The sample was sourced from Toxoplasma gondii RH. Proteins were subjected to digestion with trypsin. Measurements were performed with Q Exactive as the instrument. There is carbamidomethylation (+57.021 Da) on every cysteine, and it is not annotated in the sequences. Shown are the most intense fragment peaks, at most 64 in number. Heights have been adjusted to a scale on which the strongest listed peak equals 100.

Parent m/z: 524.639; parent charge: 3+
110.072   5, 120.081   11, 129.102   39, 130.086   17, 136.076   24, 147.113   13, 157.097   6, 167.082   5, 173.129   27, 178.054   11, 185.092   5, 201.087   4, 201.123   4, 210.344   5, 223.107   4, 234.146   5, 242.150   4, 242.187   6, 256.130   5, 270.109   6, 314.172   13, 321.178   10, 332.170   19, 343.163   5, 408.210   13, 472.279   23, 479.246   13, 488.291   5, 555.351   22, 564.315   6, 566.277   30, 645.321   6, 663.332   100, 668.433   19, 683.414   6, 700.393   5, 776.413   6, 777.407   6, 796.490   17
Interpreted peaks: 147.113 = y1; 234.146 = y2; 321.178 = y3; 408.210 = y4; 479.246 = y5; 566.277 = y6; 663.332 = y7; 332.170 = y7++; 776.413 = y8; 242.187 = b2; 555.351 = b5; 668.433 = b6; 796.490 = b7; 129.102 = y1-H2O; 130.086 = y1-NH3; 645.321 = y7-H2O; 157.097 = int PS-CO; 167.082 = int PS-H2O; 185.092 = int PS; 201.087 = int AE; 242.150 = int LQ; 256.130 = int PSA; 314.172 = int AEL; 343.163 = int PSAS
Shortlist:
1) LKAELLQLPSASSSK: 0.99
Intensity explained: 72% | Measured neutral mass: 1570.895 Da | Residues whose order the peaks leave open: L1-K2, A3-L5